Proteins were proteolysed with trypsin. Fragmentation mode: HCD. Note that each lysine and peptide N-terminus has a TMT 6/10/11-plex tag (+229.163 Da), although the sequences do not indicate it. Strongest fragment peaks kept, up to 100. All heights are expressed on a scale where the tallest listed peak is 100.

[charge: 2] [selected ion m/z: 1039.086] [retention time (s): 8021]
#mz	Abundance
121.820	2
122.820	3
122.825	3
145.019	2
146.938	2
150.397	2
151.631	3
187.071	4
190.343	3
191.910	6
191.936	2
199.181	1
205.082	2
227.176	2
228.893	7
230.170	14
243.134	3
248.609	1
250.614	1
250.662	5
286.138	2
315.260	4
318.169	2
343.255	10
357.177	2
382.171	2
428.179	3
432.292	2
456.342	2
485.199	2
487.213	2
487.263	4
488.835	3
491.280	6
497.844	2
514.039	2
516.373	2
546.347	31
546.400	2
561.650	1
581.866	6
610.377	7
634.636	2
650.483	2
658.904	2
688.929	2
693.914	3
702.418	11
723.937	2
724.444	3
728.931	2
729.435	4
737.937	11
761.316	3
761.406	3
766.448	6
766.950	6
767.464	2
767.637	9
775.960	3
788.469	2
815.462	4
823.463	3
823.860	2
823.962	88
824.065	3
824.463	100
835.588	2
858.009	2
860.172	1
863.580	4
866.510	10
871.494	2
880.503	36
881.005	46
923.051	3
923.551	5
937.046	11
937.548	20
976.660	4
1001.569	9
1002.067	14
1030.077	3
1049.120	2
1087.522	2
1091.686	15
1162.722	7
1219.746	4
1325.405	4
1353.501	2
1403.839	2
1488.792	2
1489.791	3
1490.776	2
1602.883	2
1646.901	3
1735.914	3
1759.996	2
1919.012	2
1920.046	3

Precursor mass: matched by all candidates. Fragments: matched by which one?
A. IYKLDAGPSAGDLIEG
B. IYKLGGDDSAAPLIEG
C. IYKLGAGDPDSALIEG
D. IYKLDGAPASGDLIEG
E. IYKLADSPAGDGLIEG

IYKLDAGPSAGDLIEG, choice A. The matched b and y ions number 18 for A, 11 for B, 11 for C, 16 for D and 13 for E.

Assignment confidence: 99%
Interpreted peaks: {"y(2)-H2O": 187.071, "y(2)": 205.082, "cleaved tag": 230.170, "internal GDL": 286.138, "a(1)": 315.260, "y(3)": 318.169, "b(1)": 343.255, "internal LDAG": 357.177, "internal PSAGD": 428.179, "b(8)++": 658.904, "b(9)++": 702.418, "b(10)-H2O++": 728.931, "b(10)++": 737.937, "b(11)++": 766.448, "b(11)++ isotope": 766.950, "b(12)++": 823.962, "b(12)++ isotope": 824.463, "a(3)": 835.588, "b(3)": 863.580, "b(13)-H2O++": 871.494, "b(13)++": 880.503, "b(13)++ isotope": 881.005, "b(14)++": 937.046, "b(14)++ isotope": 937.548, "b(4)": 976.660, "b(15)++": 1001.569, "b(15)++ isotope": 1002.067, "p-H2O++": 1030.077, "b(5)": 1091.686, "b(6)": 1162.722, "b(7)": 1219.746, "b(9)": 1403.839, "b(13)": 1759.996}